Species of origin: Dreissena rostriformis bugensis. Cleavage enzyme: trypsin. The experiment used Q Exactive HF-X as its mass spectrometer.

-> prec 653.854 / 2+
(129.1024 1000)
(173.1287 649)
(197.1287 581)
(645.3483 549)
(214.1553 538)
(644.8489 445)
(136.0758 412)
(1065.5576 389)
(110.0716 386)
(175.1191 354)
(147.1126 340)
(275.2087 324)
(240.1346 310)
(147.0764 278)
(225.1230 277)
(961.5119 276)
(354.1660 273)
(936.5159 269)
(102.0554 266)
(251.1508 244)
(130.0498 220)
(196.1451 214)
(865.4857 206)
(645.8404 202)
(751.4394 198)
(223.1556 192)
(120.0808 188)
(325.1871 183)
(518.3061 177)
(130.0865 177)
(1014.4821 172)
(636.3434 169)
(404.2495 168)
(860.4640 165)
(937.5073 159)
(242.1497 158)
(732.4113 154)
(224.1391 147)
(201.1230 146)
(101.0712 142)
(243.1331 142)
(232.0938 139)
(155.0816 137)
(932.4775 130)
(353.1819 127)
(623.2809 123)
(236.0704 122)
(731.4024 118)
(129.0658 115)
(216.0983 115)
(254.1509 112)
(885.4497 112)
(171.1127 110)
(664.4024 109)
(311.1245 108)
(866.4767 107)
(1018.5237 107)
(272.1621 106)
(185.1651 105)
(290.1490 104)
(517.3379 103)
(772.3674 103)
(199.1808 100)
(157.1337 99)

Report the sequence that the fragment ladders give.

The precursor is at m/z 653.854, its charge is 2+, and its neutral mass is 1305.693 Da.

y series, C-terminal residue first, counted from water plus a proton (19.018):
y1 147.1126: +128.0948 = K
y2 275.2087: +128.0961 = K
y3 404.2495: +129.0408 = E
y4 517.3379: +113.0884 = L/I
y5 664.4024: +147.0645 = F
y6 751.4394: +87.0370 = S
y7 865.4857: +114.0463 = N
y8 936.5159: +71.0302 = A
y9 1065.5576: +129.0417 = E
MH+ exceeds the last y ion by 241.14, corresponding to maybe L/I + Q; order not shown

These steps get as far as <gap 241.14>EANSFLEKK, leaving the gaps open. Each L may be isoleucine.

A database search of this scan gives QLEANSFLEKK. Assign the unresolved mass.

QL weighs 241.143, for the gap of 241.14.
Peptide mass: 1305.693 Da (calculated).

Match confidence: high, 99%
Marked peaks: a1 (101.0712), E immonium (102.0554), F immonium (120.0808), y1-H2O (129.1024), y1-NH3 (130.0865), y1 (147.1126), a2 (214.1553), b2-H2O (224.1391), b2-NH3 (225.1230), b2 (242.1497), y2 (275.2087), b3-H2O (353.1819), b3-NH3 (354.1660), y3 (404.2495), y4 (517.3379), precursor-H2O 2+ (644.8489), precursor-NH3 2+ (645.3483), y5 (664.4024), y6 (751.4394), b7-H2O (772.3674), y7 (865.4857), b8-H2O (885.4497), y8 (936.5159), b9-H2O (1014.4821), y9 (1065.5576)